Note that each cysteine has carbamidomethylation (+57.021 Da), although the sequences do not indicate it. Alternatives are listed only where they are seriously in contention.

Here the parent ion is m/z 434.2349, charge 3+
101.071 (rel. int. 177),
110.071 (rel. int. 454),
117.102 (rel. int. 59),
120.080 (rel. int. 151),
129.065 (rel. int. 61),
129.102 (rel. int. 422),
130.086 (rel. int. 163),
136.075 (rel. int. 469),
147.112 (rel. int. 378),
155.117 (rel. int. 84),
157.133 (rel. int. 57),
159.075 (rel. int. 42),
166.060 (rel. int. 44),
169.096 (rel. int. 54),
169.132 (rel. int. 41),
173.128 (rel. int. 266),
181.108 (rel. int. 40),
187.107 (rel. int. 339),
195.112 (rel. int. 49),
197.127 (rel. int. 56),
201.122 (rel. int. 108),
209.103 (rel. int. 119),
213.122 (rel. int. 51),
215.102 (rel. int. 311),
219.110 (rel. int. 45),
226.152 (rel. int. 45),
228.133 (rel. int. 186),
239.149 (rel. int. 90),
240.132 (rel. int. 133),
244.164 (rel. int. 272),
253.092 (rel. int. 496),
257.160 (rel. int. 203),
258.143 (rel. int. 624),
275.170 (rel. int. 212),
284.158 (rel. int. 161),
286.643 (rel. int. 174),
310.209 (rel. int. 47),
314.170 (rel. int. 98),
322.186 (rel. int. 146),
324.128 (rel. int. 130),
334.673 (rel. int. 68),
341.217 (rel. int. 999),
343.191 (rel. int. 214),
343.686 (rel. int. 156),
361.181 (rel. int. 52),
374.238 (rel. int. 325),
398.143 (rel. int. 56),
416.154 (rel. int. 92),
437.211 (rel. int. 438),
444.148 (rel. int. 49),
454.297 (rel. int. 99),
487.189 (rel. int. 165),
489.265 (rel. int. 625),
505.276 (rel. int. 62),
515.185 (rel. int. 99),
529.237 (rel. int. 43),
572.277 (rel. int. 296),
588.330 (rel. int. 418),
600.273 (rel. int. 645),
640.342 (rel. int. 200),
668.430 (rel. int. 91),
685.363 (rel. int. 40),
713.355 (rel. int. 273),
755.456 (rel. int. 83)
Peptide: LAHDYIVDVQK (firm)
Molecular formula: C59H93N15O18; Monoisotopic mass: 1299.6823 Da; Error: +0.4 ppm; Intensity explained: 67%; Bond coverage: 8 of 10; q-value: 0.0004; Precursor neutral mass: 1299.683 Da; Order taken from the database: L1-H3
Fragment matches:
b5: 600.273
y4: 489.265
y2-17: 258.143
internal-HD: 253.092
imm Y: 136.075
imm H: 110.071
b4: 437.211
y1-18: 129.102
y5: 588.330
y1: 147.112
internal-VD-28: 187.107
y3: 374.238
internal-VD: 215.102
a5: 572.277
b6: 713.355
y2: 275.170
y2-18: 257.160
internal-VQ: 228.133
imm Q: 101.071
internal-AHDY: 487.189
y1-17: 130.086
b3: 322.186
internal-AHD: 324.128
internal-AH: 209.103
internal-VDV: 314.170
internal-HDY: 416.154
a2: 157.133
b4(2+): 219.110
internal-HDYI: 529.237
internal-AH-28: 181.108
a6: 685.363

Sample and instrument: Digestion protease: trypsin. The mass spectrometer used for acquisition was Q Exactive. Note that fragments of known charge are reported as if singly charged.